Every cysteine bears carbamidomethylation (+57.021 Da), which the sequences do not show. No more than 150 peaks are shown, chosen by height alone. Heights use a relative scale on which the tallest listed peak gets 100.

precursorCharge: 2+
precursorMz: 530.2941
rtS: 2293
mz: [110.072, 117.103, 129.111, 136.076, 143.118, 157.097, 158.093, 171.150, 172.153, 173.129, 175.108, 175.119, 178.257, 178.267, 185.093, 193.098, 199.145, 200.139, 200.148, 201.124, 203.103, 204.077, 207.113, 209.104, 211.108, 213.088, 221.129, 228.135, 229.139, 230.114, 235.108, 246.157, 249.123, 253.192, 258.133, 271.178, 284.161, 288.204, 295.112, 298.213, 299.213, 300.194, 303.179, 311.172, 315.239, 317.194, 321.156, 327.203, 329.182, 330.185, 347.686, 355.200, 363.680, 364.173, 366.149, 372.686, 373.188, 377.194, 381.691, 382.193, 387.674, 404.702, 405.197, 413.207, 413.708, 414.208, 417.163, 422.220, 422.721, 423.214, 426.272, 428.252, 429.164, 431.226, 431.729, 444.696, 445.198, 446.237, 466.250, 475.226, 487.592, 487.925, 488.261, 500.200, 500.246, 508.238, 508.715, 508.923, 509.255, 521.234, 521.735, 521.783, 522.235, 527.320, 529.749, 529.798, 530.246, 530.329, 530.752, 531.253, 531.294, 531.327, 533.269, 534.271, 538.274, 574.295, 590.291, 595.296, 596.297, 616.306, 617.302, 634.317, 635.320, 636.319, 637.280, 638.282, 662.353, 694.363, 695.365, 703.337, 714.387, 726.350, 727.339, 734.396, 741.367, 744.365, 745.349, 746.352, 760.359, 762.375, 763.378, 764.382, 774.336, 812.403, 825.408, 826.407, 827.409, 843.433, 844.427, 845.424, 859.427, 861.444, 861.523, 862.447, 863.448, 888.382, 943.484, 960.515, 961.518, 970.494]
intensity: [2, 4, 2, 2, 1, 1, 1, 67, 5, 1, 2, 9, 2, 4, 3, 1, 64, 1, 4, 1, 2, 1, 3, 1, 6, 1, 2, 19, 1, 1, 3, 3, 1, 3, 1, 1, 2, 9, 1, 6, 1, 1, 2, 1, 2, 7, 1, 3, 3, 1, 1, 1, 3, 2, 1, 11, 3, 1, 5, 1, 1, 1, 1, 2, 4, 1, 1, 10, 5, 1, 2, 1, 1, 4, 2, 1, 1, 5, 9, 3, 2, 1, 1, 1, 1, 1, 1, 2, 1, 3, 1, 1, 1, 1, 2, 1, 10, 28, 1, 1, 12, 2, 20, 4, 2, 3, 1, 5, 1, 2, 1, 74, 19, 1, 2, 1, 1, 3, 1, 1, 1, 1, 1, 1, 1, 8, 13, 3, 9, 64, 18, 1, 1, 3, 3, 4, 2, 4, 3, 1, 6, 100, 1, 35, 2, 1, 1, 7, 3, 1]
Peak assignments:
* 175.12 = y1 +R
* 246.16 = y2 +A
* 317.19 = y3 +A
* 446.24 = y4 +E
* 533.27 = y5 +S
* 634.32 = y6 +T
* 762.38 = y7 +Q
* 381.69 = y7(2+)
* 861.44 = y8 +V
* 431.23 = y8(2+)
* 960.52 = y9 +V
* 199.15 = b2 +VV
* 298.21 = b3 +V
* 426.27 = b4 +Q
* 527.32 = b5 +T
* 158.09 = y1-NH3
* 258.13 = y5-H2O(2+)
* 616.31 = y6-H2O
* 744.37 = y7-H2O
* 745.35 = y7-NH3
* 372.69 = y7-H2O(2+)
* 843.43 = y8-H2O
* 422.22 = y8-H2O(2+)
* 943.48 = y9-NH3
* 171.15 = a2
* 521.78 = p-NH3(2+)
* 200.14 = int. VQ-CO
* 228.14 = int. VQ
* 230.11 = int. QT
* 311.17 = int. VQT-H2O
* 327.20 = int. VVQ
* 329.18 = int. VQT
* 428.25 = int. VVQT
* 172.15 = a2+i
* 200.15 = b2+i
* 229.14 = int. VQ+i
* 330.19 = int. VQT+i
* 373.19 = y7-H2O(2+)+i
* 382.19 = y7(2+)+i
* 422.72 = y8-H2O(2+)+i
* 431.73 = y8(2+)+i
* 534.27 = y5+i
* 635.32 = y6+i
* 636.32 = y6+2i
* 746.35 = y7-NH3+i
* 763.38 = y7+i
* 764.38 = y7+2i
* 862.45 = y8+i
* 863.45 = y8+2i
* 961.52 = y9+i
Possible sequences: {"VVVQTSEAAR": "almost certain, 99%"}
Modified residues: none
Molecular formula: C44H78N14O16
Matched intensity: 73%
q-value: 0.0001
Protein's organism: Rhizobium etli
Measured neutral mass: 1058.574 Da
Stretches of unproven order: none

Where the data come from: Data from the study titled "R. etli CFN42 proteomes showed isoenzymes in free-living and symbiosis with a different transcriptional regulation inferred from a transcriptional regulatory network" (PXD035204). Organism: Rhizobium etli CFN 42. Sample conditions: strain: CFN42; material: free-living cells; setting: free-living culture; time: 6 h growth; medium: minimal medium with ammonium chloride and succinate. Proteins were cut into peptides with trypsin. Instrument and fragmentation method: LTQ, HCD.